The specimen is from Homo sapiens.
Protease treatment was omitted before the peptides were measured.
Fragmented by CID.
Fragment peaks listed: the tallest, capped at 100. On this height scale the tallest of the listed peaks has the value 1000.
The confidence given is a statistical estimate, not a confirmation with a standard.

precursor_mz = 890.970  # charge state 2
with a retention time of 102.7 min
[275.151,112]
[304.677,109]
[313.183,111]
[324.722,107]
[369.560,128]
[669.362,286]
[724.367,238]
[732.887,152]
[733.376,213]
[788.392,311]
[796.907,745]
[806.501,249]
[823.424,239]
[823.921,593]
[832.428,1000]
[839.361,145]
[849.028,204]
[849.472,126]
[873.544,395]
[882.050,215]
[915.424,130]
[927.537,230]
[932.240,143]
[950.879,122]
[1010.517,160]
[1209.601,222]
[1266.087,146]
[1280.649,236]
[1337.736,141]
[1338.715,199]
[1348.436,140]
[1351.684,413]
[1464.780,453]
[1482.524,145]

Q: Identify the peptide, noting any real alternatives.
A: TDNLPNQARAQAALQAV
Confidence: confident

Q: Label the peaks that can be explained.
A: {"927.54": "y9", "1337.74": "y13", "669.36": "y13^2", "1010.52": "b9", "1209.60": "b11", "1280.65": "b12", "1351.68": "b13", "1464.78": "b14", "732.89": "b14^2", "796.91": "b15^2", "832.43": "b16^2", "724.37": "b14-NH3^2", "788.39": "b15-NH3^2", "823.42": "b16-H2O^2", "823.92": "b16-NH3^2"}

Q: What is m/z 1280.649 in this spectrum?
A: The peak at m/z 1280.649 is assigned to b12, which represents the first 12 residues (TDNLPNQARAQA), charge 1+.